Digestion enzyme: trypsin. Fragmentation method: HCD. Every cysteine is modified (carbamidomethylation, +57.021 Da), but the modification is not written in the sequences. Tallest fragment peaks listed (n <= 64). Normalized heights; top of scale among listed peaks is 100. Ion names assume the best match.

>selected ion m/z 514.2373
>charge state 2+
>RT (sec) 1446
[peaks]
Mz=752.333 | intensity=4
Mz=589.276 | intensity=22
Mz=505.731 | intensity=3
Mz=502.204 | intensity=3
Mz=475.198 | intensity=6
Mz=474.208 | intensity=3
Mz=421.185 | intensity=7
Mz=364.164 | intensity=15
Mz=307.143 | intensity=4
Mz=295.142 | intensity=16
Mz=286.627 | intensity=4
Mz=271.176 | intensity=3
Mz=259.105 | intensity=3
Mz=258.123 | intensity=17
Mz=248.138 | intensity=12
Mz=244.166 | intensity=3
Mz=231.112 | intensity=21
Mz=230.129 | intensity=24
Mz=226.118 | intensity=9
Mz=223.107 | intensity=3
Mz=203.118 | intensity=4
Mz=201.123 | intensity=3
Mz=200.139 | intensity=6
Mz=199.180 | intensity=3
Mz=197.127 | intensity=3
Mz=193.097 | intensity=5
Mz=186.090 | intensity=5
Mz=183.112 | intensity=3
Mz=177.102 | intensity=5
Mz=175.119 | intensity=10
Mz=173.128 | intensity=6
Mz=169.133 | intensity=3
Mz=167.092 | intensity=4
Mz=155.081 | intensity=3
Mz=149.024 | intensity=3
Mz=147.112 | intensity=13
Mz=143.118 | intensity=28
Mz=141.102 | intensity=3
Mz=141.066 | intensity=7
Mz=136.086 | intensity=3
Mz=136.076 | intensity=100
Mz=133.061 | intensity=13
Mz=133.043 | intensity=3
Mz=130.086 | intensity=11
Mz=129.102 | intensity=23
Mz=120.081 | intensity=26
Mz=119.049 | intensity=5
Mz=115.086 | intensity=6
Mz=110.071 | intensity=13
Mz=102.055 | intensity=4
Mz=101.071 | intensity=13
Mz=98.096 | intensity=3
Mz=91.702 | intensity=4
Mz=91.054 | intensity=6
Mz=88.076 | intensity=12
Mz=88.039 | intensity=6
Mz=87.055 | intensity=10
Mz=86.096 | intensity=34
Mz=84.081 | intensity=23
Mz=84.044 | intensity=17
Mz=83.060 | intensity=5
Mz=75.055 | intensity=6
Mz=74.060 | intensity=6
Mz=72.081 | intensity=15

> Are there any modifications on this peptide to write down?
No modifications to list.

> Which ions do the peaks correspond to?
- 147.112: y(1)
- 307.143: y(2)
- 364.164: y(3)
- 589.276: y(5)
- 295.142: y(5)++
- 752.333: y(6)
- 129.102: y(1)-H2O
- 130.086: y(1)-NH3
- 475.198: y(4)-NH3
- 286.627: y(5)-NH3++
- 258.123: b(2)-H2O
- 259.105: b(2)-NH3
- 421.185: b(3)-H2O
- 101.071: a(1)
- 248.138: a(2)
- 226.118: internal PQ
- 84.044: imm. Q-NH3
- 84.081: imm. K-NH3
- 120.081: imm. F
- 133.043: imm. C(cam)
- 136.076: imm. Y

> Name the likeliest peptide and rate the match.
{"QFYPQGCK": 0.99}